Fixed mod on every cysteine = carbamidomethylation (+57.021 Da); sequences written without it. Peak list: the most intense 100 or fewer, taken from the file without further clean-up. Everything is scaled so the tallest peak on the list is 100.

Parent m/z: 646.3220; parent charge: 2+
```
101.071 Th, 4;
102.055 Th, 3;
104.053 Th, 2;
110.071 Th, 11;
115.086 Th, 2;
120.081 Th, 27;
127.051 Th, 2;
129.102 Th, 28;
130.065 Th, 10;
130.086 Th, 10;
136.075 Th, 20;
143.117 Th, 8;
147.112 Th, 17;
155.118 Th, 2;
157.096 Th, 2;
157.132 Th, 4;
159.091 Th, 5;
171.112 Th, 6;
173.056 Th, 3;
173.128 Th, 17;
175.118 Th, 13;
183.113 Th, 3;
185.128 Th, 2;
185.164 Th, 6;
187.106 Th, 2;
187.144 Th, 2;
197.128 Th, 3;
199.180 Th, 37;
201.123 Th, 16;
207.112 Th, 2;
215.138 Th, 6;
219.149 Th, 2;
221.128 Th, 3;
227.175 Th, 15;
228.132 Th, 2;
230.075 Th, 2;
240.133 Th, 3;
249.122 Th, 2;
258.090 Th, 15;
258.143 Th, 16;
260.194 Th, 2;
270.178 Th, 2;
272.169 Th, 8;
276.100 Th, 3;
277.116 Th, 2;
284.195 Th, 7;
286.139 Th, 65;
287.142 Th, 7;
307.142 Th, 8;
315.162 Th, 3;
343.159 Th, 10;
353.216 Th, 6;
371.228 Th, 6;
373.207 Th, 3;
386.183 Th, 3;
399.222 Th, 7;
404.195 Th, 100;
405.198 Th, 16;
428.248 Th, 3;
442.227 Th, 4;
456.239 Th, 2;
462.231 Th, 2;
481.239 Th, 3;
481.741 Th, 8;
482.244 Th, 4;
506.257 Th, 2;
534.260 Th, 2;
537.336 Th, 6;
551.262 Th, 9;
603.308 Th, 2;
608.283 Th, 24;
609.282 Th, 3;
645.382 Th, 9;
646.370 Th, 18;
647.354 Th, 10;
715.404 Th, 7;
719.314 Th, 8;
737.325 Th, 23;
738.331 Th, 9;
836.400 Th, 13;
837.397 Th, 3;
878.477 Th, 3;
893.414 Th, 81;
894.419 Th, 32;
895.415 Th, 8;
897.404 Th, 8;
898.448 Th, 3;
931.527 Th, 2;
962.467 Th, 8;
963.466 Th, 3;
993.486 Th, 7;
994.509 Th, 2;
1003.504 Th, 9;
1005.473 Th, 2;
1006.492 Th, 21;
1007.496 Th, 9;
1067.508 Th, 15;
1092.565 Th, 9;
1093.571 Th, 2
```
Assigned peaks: y1 at 147.112; y2 at 307.142; y3 at 404.195; y4 at 551.262; y5 at 608.283; y6 at 737.325; y7 at 836.400; y8 at 893.414; y9 at 1006.492; b2 at 173.056; b3 at 286.139; b4 at 399.222; b5 at 456.239; y1-H2O at 129.102; y1-NH3 at 130.086; y3-H2O at 386.183; y6-H2O at 719.314; a3 at 258.143; a4 at 371.228; a5 at 428.248; internal-IG-CO at 143.117; internal-GV at 157.096; internal-IG at 171.112; internal-II-CO at 199.180; internal-II at 227.175; internal-PC at 258.090; internal-IGV at 270.178; internal-IIG at 284.195; internal-GVEG at 343.159; immonium E at 102.055; immonium F at 120.081; b3 M+1 at 287.142; y3 M+1 at 405.198; y5 M+1 at 609.282; y6 M+1 at 738.331; y7 M+1 at 837.397; y8 M+1 at 894.419; y8 M+2 at 895.415; y9 M+1 at 1007.496
Ranked matches: {"GDIIGVEGFPCK": "confident, 99%"}
Mods: only the fixed ones
Elemental formula: C57H90N14O18S
Protein match: Lysine--tRNA ligase (100114247, A0A7M7IQY8)

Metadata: The sample was sourced from Nasonia vitripennis. Peptides were produced with trypsin as the protease. These spectra were measured on Q Exactive HF.